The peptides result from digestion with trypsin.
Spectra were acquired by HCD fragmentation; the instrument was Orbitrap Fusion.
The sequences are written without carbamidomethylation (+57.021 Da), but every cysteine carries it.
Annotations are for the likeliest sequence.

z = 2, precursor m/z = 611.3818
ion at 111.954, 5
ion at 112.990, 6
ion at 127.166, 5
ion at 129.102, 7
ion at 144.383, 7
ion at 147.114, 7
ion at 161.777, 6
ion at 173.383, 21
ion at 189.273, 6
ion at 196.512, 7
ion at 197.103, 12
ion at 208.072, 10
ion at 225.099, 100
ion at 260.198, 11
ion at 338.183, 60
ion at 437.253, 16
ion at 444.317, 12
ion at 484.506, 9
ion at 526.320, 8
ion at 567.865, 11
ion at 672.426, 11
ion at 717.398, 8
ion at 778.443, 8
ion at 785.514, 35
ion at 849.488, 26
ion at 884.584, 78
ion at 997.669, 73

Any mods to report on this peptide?
No, none to report.

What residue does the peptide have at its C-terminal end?
K = lysine.

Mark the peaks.
129.102 → y1-H2O
147.114 → y1
197.103 → a2
225.099 → b2
260.198 → y2
338.183 → b3
437.253 → b4
444.317 → y4
567.865 → y10++
672.426 → y6
778.443 → b7
785.514 → y7
849.488 → b8
884.584 → y8
997.669 → y9

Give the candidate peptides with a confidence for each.
  SHIVILDALLK, probability 99%

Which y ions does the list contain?
y1, y2, y4, y6, y7, y8, y9 and y10.

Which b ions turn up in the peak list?
b2, b3, b4, b7 and b8.